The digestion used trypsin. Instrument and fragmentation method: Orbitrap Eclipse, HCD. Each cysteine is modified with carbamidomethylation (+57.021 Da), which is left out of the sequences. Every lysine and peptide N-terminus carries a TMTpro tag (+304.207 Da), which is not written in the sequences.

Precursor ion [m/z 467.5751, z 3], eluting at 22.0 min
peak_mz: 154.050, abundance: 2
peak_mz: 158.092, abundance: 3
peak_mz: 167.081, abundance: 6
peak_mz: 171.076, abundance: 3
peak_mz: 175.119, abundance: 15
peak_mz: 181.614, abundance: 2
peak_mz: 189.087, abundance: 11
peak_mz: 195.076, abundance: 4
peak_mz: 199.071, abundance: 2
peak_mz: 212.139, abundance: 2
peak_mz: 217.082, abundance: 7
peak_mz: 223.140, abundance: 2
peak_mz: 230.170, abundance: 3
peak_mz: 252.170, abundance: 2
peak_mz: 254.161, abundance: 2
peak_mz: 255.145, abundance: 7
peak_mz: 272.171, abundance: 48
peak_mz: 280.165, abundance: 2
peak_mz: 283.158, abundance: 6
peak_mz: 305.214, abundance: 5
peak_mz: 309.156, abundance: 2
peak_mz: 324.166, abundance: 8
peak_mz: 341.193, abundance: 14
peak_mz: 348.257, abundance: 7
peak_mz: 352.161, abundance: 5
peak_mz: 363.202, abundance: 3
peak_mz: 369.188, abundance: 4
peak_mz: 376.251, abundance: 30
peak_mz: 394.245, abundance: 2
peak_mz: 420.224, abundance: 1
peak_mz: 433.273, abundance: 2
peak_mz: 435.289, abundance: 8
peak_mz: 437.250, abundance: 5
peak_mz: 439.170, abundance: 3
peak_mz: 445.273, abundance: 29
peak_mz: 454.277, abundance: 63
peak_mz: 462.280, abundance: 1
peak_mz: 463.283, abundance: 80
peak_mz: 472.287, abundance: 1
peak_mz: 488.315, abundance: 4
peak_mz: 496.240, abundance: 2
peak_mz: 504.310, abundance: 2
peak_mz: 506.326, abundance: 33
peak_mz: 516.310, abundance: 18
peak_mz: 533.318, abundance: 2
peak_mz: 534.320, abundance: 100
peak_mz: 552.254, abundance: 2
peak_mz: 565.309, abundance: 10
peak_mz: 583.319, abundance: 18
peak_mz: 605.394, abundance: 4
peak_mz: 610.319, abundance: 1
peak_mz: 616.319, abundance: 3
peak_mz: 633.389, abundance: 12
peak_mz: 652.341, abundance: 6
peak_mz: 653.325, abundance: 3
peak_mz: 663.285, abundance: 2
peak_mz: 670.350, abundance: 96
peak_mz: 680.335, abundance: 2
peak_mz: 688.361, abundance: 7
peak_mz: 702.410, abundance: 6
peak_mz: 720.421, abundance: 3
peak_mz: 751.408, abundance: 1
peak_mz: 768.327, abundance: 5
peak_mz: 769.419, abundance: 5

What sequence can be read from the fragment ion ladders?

The precursor ion at m/z 467.5751 carries charge 3+, so its neutral mass is 1399.703 Da.

y fragments, read from the C-terminus, starting with one water and one proton (19.018):
y1 175.119: +156.101 = R
y2 272.171: +97.052 = P
y3 439.170: +166.999 = S(+79.97)
y4 552.254: +113.084 = L/I
y6 768.327: +216.073 = perhaps D + T, or E + S (order unknown)
Delta mass, final y ion to intact peptide (MH+): 632.38 = an open gap

b ions in order from the N-terminus, measured from a proton (1.007):
b1 376.251: +375.244 = A with the terminal +304.21
b2 463.283: +87.032 = S
b3 534.320: +71.037 = A
b4 633.389: +99.069 = V
b5 720.421: +87.032 = S

Across the two ladders, b 720.421 to the complement of y 552.254: 129.04 = E

The matched sequence, ASAVSELS[Phospho]PR, has a theoretical mass of 1399.703 Da. These steps cannot tell L from I.

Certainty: 0.99
Labelled peaks:
ion	m/z
b_3	534.320
y_6-98	670.350
b_2	463.283
y_4-98	454.277
y_2	272.171
a_3	506.326
b_1	376.251
b_2-18	445.273
y_5-98	583.319
b_3-18	516.310
y_1	175.119
y_3-98	341.193
b_4	633.389
internal-SE-28	189.087
a_2	435.289
y_2-17	255.145
internal-SE	217.082
a_1	348.257
b_5-18	702.410
y_7-98	769.419
whole tag	305.214
y_6	768.327
a_4	605.394
y_3	439.170
b_5	720.421
y_1-17	158.092
y_4	552.254
y_5-18	663.285
y_2-18	254.161
internal-SE-18	199.071